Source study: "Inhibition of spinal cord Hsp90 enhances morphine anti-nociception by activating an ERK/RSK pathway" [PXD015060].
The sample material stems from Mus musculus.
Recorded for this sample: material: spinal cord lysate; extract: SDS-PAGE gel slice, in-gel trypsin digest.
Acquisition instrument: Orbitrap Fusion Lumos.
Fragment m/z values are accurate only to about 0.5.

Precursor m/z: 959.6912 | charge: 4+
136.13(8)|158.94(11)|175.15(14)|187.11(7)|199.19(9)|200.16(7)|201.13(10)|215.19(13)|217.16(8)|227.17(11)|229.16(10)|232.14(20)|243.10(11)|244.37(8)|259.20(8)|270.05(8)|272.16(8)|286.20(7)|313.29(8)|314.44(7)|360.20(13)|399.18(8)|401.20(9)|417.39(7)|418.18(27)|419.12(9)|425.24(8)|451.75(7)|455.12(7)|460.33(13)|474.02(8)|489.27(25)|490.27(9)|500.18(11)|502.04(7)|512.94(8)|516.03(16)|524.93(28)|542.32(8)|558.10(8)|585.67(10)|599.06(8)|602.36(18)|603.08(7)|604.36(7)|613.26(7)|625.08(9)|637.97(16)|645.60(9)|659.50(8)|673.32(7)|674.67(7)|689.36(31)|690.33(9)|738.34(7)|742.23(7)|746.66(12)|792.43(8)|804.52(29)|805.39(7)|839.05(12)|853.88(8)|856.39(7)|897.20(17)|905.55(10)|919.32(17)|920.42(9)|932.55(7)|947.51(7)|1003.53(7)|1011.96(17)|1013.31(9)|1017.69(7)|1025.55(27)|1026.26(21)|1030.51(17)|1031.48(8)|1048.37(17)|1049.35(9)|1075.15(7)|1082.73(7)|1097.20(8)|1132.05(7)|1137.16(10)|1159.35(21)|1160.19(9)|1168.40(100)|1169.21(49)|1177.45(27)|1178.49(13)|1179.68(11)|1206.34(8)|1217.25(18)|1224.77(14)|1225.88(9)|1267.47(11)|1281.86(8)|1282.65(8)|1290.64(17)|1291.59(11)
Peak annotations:
175.15 → y(1)
232.14 → y(2)
418.18 → y(3)
489.27 → y(4)
602.36 → y(5)
689.36 → y(6)
804.52 → y(7)
919.32 → y(8)
460.33 → y(8)(2+)
1048.37 → y(9)
524.93 → y(9)(2+)
1177.45 → y(10)
1290.64 → y(11)
1075.15 → y(19)(2+)
313.29 → b(2)
947.51 → b(8)
613.26 → b(10)(2+)
1217.25 → b(21)(2+)
401.20 → y(3)-NH3
516.03 → b(9)-H3PO4(2+)
839.05 → b(15)-H3PO4(2+)
1025.55 → b(18)-H3PO4(2+)
1168.40 → b(21)-H3PO4(2+)
1224.77 → b(22)-H3PO4(2+)
1030.51 → b(9)-H3PO4 or y(9)-H2O
158.94 → imm. W
419.12 → y(3) isotope
490.27 → y(4) isotope
690.33 → y(6) isotope
805.39 → y(7) isotope
920.42 → y(8) isotope
1049.35 → y(9) isotope
1178.49 → y(10) isotope
1291.59 → y(11) isotope
Match: RRPHSLSIT[+79.9663]PEAFDSDEELGDILEEDDSLAWGR
Match confidence: tentative, 55%
Other possibilities: RRPHSLSITPEAFDS[+79.9663]DEELGDILEEDDSLAWGR, speculative, 35%; RRPHSLS[+79.9663]ITPEAFDSDEELGDILEEDDSLAWGR, speculative, 5%
The fragments leave the site open.
Protein: Protein bassoon (Bsn, O88737)
Residues: 775-807
Species: Mus musculus
Neutral mass: 3834.736 Da